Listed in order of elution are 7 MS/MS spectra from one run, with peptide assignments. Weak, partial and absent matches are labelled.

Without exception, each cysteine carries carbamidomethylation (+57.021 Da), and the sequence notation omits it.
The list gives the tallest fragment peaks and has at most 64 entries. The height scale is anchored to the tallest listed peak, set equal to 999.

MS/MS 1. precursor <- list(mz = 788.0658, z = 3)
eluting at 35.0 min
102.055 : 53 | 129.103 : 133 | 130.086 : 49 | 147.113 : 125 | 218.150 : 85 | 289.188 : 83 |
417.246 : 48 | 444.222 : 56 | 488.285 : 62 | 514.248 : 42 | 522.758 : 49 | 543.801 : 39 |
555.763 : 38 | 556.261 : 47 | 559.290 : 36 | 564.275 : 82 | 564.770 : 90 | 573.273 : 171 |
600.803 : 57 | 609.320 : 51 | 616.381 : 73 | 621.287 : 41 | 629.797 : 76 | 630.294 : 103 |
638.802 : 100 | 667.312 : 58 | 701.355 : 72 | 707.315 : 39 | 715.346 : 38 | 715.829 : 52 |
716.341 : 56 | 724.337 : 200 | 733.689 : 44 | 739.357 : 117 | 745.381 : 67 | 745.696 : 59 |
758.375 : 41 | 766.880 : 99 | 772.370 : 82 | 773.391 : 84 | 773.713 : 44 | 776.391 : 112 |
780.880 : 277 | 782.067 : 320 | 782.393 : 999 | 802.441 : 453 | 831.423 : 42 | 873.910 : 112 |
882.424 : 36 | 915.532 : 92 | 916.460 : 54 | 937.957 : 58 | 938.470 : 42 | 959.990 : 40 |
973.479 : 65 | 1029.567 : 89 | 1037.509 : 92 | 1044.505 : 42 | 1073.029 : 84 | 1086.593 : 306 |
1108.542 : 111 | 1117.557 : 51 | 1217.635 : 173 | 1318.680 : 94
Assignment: GRTEEKTNQTMGNIGEKAQAAK
How sure: very strong, 99%
Error: +2.1 ppm; Share of listed intensity explained: 84%; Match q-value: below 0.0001
Matched peaks:
m/z 102.055: imm E
m/z 129.103: y1-H2O
m/z 130.086: y1-NH3
m/z 147.113: y1
m/z 218.150: y2
m/z 289.188: y3
m/z 417.246: y4
m/z 444.222: b4
m/z 488.285: y5
m/z 514.248: b9-NH3(2+)
m/z 522.758: b9(2+)
m/z 543.801: y11(2+)
m/z 564.275: b10-H2O(2+)
m/z 564.770: b10-NH3(2+)
m/z 573.273: b5
m/z 600.803: y12-NH3(2+)
m/z 609.320: y12(2+)
m/z 616.381: y6
m/z 629.797: b11-H2O(2+)
m/z 630.294: b11-NH3(2+)
m/z 638.802: b11(2+)
m/z 667.312: b12(2+)
m/z 701.355: b6
m/z 715.829: b13-NH3(2+)
m/z 724.337: b13(2+)
m/z 772.370: b14-NH3(2+)
m/z 780.880: b14(2+)
m/z 782.067: parent-H2O(3+)
m/z 782.393: parent-NH3(3+)
m/z 802.441: y8
m/z 831.423: y16(2+)
m/z 873.910: b16(2+)
m/z 915.532: y9
m/z 916.460: b8
m/z 937.957: b17(2+)
m/z 959.990: y18(2+)
m/z 973.479: b18(2+)
m/z 1029.567: y10
m/z 1037.509: b19(2+)
m/z 1044.505: b9
m/z 1073.029: b20(2+)
m/z 1086.593: y11
m/z 1108.542: b21(2+)
m/z 1217.635: y12
m/z 1318.680: y13

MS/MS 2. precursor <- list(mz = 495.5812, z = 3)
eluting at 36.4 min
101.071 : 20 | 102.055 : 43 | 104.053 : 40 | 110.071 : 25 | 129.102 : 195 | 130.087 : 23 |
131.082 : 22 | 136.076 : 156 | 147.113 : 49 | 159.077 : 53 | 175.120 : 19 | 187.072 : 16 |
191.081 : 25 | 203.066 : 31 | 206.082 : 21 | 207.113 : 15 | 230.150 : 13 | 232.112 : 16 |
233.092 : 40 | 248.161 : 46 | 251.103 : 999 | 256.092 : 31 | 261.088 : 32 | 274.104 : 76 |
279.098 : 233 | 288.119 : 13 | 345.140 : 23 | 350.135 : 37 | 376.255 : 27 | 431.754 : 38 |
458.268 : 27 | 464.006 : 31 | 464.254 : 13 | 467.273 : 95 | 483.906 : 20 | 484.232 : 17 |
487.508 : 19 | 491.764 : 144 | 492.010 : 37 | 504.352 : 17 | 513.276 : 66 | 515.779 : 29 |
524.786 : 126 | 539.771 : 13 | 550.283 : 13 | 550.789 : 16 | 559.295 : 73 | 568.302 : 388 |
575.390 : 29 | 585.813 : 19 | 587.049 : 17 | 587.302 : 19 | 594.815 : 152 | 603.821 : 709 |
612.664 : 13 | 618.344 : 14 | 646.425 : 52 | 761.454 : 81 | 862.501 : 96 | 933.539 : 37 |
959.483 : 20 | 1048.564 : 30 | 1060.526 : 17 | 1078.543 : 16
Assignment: DYASDATDAAKKTK
How sure: very strong, 99%
Error: +4.3 ppm; Share of listed intensity explained: 84%; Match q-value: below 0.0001
Matched peaks:
m/z 129.102: y1-H2O
m/z 130.087: y1-NH3
m/z 131.082: internal AS-CO
m/z 136.076: imm Y
m/z 147.113: y1
m/z 159.077: internal AS
m/z 187.072: internal DA
m/z 203.066: internal SD
m/z 230.150: y2-H2O
m/z 248.161: y2
m/z 251.103: a2
m/z 256.092: internal ASD-H2O
m/z 261.088: b2-H2O
m/z 274.104: internal ASD
m/z 279.098: b2
m/z 288.119: internal DAT
m/z 345.140: internal ASDA
m/z 350.135: b3
m/z 376.255: y3
m/z 431.754: y8(2+)
m/z 458.268: y9-H2O(2+)
m/z 467.273: y9(2+)
m/z 504.352: y4
m/z 515.779: y10-H2O(2+)
m/z 524.786: y10(2+)
m/z 559.295: y11-H2O(2+)
m/z 568.302: y11(2+)
m/z 575.390: y5
m/z 594.815: y12-H2O(2+)
m/z 603.821: y12(2+)
m/z 646.425: y6
m/z 761.454: y7
m/z 862.501: y8
m/z 933.539: y9
m/z 1048.564: y10

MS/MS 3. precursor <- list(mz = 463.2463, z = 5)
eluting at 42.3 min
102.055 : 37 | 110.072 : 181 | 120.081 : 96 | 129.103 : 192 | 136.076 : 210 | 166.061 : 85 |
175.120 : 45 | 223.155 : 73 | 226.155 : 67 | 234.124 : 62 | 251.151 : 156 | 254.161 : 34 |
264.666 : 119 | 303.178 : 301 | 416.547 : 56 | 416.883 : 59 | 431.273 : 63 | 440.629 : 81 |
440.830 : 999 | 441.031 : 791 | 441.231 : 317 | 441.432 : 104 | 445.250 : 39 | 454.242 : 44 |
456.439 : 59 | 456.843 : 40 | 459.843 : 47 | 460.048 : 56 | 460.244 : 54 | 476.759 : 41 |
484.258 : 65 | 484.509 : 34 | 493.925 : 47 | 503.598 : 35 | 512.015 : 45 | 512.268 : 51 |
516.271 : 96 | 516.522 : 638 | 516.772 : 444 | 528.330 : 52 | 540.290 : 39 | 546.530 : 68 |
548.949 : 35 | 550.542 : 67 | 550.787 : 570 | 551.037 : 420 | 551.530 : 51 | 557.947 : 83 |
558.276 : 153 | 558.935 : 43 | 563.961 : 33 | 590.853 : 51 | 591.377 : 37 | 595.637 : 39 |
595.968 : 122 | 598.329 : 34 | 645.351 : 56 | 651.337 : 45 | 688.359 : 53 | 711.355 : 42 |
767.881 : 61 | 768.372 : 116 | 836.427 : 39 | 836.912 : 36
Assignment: LHENIARPSRADFYNPKAGR
How sure: strong, 90%
Error: +0.7 ppm; Share of listed intensity explained: 20%; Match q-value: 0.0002
Matched peaks:
m/z 102.055: imm E
m/z 110.072: imm H
m/z 120.081: imm F
m/z 136.076: imm Y
m/z 175.120: y1
m/z 223.155: a2
m/z 251.151: b2
m/z 264.666: y5(2+)
m/z 303.178: y3
m/z 431.273: y4
m/z 440.629: y19(5+)
m/z 454.242: b12(3+)
m/z 459.843: parent-NH3(5+)
m/z 460.048: parent-NH3(5+)+i
m/z 476.759: y8(2+)
m/z 528.330: y5
m/z 595.637: b15(3+)

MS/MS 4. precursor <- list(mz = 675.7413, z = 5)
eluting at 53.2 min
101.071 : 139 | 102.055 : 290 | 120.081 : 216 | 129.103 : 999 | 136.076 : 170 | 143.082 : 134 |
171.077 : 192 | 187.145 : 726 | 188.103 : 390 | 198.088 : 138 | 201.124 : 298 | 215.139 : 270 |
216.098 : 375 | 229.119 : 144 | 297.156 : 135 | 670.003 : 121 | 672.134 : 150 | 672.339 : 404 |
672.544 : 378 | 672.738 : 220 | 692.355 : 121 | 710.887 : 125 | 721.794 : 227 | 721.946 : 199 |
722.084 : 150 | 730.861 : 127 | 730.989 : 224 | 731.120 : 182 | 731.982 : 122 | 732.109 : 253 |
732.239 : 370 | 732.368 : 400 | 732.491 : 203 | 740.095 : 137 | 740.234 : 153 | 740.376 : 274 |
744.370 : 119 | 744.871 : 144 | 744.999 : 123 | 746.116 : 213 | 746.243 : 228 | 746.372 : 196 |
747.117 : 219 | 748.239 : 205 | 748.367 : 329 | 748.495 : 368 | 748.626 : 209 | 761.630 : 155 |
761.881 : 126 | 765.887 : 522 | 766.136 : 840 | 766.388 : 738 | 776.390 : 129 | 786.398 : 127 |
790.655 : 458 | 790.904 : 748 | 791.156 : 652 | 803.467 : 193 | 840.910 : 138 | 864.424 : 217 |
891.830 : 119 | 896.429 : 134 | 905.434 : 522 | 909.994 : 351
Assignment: NTVSSDHQENTGSAKPSTISSATSAIADKAISAK
How sure: weak, 60%
Matched peaks:
m/z 101.071: imm Q
m/z 102.055: imm E
m/z 129.103: y1-H2O
m/z 188.103: a2
m/z 198.088: b2-H2O
m/z 201.124: y2-NH3
m/z 216.098: b2
m/z 297.156: b3-H2O
m/z 672.134: parent-H2O(5+)
m/z 672.339: parent-NH3(5+)
m/z 672.544: parent-NH3(5+)+i
m/z 710.887: y15(2+)
m/z 803.467: y8
m/z 909.994: y19(2+)

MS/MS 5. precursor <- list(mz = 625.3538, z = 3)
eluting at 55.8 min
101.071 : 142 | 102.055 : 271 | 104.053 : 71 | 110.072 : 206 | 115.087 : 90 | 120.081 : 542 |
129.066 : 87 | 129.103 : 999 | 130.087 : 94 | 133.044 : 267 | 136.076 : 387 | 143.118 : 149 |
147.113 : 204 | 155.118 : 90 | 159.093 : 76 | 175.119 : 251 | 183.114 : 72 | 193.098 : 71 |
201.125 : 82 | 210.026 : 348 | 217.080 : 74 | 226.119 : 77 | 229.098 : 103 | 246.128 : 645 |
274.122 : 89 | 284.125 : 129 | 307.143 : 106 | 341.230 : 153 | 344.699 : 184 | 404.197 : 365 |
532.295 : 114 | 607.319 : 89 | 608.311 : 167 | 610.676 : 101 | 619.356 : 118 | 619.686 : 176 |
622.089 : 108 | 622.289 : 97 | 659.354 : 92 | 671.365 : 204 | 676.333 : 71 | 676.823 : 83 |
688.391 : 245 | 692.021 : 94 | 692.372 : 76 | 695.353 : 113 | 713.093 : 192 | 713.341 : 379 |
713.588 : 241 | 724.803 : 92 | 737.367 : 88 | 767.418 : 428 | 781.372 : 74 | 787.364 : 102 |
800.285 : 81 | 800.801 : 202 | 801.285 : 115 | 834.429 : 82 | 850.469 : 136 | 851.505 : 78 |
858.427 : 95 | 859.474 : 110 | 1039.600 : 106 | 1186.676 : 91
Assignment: LARPVLGGSSTFPYPRR
How sure: strong, 90%
Error: +3.9 ppm; Share of listed intensity explained: 25%; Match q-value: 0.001
Matched peaks:
m/z 120.081: imm F
m/z 136.076: imm Y
m/z 175.119: y1
m/z 341.230: b3
m/z 344.699: y5(2+)
m/z 671.365: y5-NH3
m/z 688.391: y5
m/z 767.418: y14(2+)
m/z 850.469: b16(2+)
m/z 851.505: b9
m/z 1039.600: b11

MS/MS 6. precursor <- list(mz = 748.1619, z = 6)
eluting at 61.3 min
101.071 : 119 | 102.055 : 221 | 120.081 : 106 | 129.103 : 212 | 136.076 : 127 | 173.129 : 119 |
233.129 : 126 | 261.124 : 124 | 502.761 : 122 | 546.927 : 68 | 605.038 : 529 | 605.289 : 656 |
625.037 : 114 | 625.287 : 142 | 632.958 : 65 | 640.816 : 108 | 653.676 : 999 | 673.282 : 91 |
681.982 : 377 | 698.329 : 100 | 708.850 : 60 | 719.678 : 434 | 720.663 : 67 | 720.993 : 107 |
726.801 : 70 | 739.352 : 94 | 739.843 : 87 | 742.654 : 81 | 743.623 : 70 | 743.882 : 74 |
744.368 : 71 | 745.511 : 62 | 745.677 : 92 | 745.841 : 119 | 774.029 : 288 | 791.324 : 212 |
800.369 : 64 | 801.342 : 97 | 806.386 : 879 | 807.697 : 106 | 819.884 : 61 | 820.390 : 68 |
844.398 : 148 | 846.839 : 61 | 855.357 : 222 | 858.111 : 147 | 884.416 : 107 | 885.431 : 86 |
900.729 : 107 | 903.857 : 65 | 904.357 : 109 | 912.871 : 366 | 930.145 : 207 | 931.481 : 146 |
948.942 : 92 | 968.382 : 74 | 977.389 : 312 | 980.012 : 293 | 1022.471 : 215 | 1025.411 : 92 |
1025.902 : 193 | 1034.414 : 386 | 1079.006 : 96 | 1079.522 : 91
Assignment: EREEEQQEQHEEQDENPYIFEEDKDFETRVETEGGR
How sure: strong, 90%
Error: +1.0 ppm; Share of listed intensity explained: 56%; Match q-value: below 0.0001
Matched peaks:
m/z 101.071: imm Q
m/z 102.055: a1
m/z 120.081: imm F
m/z 136.076: imm Y
m/z 233.129: internal PY-CO
m/z 261.124: internal PY
m/z 502.761: y9(2+)
m/z 546.927: y14(3+)
m/z 632.958: y16(3+)
m/z 640.816: y11(2+)
m/z 673.282: b5
m/z 681.982: y17(3+)
m/z 698.329: y12(2+)
m/z 719.678: y18(3+)
m/z 726.801: b11(2+)
m/z 774.029: y19(3+)
m/z 791.324: b12(2+)
m/z 801.342: b6
m/z 806.386: y20(3+)
m/z 819.884: y14(2+)
m/z 820.390: y14(2+)+i
m/z 844.398: y21(3+)
m/z 846.839: b13-NH3(2+)
m/z 855.357: b13(2+)
m/z 884.416: y15(2+)
m/z 903.857: b14-H2O(2+)
m/z 904.357: b14-NH3(2+)
m/z 912.871: b14(2+)
m/z 948.942: y16(2+)
m/z 968.382: b15-H2O(2+)
m/z 977.389: b15(2+)
m/z 1022.471: y17(2+)
m/z 1025.411: b16-H2O(2+)
m/z 1025.902: b16-NH3(2+)
m/z 1034.414: b16(2+)
m/z 1079.006: y18(2+)

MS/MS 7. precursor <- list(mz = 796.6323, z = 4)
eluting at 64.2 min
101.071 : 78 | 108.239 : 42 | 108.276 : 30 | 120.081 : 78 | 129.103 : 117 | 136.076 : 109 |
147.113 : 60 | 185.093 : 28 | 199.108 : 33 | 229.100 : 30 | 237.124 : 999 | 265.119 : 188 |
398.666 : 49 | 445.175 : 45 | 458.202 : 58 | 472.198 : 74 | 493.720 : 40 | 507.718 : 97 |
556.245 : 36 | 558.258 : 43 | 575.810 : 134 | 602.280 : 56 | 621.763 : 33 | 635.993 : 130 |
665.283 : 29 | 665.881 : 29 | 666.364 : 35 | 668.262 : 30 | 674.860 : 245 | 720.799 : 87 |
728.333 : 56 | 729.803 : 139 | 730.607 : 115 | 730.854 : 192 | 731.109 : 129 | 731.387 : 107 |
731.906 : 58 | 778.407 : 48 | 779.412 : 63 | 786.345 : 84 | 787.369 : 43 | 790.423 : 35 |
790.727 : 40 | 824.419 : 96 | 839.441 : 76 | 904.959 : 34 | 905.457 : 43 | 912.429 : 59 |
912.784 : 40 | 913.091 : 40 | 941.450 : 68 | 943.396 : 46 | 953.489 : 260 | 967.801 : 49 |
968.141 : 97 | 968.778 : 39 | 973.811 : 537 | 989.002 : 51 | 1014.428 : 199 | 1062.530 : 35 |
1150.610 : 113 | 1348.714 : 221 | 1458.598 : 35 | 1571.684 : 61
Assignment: TYPSSGSHDQFAPMSELPTPTKPQYTSTK
How sure: strong, 90%
Error: +4.2 ppm; Share of listed intensity explained: 68%; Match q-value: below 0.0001
Matched peaks:
m/z 101.071: imm Q
m/z 120.081: imm F
m/z 129.103: y1-H2O
m/z 136.076: imm Y
m/z 147.113: y1
m/z 185.093: internal PS
m/z 199.108: internal PT
m/z 229.100: internal PM
m/z 237.124: a2
m/z 265.119: b2
m/z 445.175: internal PMSE
m/z 558.258: internal PMSEL
m/z 575.810: y10(2+)
m/z 635.993: y17(3+)
m/z 674.860: y12(2+)
m/z 730.607: y27(4+)
m/z 730.854: y27(4+)+i
m/z 731.109: y27(4+)+2i
m/z 787.369: b22(3+)
m/z 824.419: y7
m/z 839.441: y15(2+)
m/z 904.959: y16(2+)
m/z 905.457: y16(2+)+i
m/z 941.450: y26(3+)
m/z 953.489: y17(2+)
m/z 973.811: y27(3+)
m/z 989.002: y18(2+)
m/z 1062.530: y19(2+)
m/z 1150.610: y10
m/z 1348.714: y12

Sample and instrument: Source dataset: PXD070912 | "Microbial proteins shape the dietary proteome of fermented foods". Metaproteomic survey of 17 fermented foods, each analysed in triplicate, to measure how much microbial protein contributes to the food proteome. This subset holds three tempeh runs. Experimental condition: material: tempeh; extract: SDS lysate, S-Trap tryptic peptides. The protease used was trypsin. Peptides were fragmented with HCD and the spectra were recorded on Orbitrap Exploris 480.